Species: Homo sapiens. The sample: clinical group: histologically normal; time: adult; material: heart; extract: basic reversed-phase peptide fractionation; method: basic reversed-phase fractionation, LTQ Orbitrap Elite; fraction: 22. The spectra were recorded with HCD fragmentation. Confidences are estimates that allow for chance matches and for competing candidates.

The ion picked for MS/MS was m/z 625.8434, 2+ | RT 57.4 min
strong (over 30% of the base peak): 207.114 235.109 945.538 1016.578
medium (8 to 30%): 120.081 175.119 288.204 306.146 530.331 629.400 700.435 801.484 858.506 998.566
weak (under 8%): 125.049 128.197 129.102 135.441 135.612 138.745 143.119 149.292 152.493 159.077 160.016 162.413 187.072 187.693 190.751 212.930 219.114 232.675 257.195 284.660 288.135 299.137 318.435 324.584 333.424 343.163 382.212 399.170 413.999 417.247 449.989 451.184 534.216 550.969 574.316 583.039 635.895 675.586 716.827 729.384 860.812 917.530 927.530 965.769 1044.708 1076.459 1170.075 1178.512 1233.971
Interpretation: SFASGTAVLELR
Confidence in the match: 0.99
PTMs: none
Elemental formula: C55H91N15O18
Precursor error: +4.5 ppm
Matched intensity: 74%
Backbone bonds with an ion: 10 of 11
Protein: Titin (TTN, Q8WZ42)
Taxon: Homo sapiens
Observed mass: 1249.672 Da
Order taken from the database: S1-F2
Labelled peaks:
* 175.12 = y1
* 288.20 = y2
* 417.25 = y3
* 530.33 = y4
* 629.40 = y5
* 700.44 = y6
* 801.48 = y7
* 858.51 = y8
* 945.54 = y9
* 1016.58 = y10
* 235.11 = b2
* 306.15 = b3
* 927.53 = y9-H2O
* 998.57 = y10-H2O
* 288.14 = b3-H2O
* 207.11 = a2
* 159.08 = internal-AS
* 219.11 = internal-FA
* 120.08 = immonium F